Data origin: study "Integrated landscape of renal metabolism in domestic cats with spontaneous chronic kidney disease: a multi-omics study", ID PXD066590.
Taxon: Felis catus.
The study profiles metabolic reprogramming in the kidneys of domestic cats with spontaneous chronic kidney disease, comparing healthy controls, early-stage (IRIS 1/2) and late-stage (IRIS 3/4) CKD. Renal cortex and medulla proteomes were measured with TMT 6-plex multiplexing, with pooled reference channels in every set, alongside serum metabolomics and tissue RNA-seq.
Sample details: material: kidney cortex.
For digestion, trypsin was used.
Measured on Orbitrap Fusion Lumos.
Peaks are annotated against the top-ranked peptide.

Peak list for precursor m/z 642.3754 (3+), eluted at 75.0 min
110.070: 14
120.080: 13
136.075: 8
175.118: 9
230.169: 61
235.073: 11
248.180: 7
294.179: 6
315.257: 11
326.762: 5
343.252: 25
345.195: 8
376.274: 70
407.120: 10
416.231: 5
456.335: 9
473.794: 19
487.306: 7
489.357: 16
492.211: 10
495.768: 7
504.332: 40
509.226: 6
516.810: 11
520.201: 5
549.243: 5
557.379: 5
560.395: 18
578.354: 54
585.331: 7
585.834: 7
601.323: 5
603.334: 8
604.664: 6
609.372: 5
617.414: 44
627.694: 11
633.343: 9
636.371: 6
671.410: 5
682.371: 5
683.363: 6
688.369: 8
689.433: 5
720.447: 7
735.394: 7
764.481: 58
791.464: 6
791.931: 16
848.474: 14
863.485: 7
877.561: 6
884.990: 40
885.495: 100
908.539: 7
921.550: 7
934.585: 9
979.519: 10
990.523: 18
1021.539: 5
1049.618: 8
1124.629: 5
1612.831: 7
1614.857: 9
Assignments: 136.075 (imm(Y)); 230.169 (cleaved tag); 315.257 (a1); 343.252 (b1); 376.274 (y1); 456.335 (b2); 473.794 (y6++); 489.357 (y2); 557.379 (b3); 560.395 (y3); 603.334 (y9++); 636.371 (prec-H2O+++); 683.363 (b10++); 689.433 (y4); 720.447 (b4); 735.394 (y11++); 791.931 (y12++); 979.519 (b7)
Likeliest peptide: (tmt)-LITYGSDRTEALK(tmt)
Certainty: confident
Error: +0.4 ppm; Share of listed intensity explained: 32%; Protein match: Propionyl-CoA carboxylase alpha chain, mitochondrial (PCCA, A0ABI7WMW2); Order not fixed by the main ion series: G5-D7, R8-T9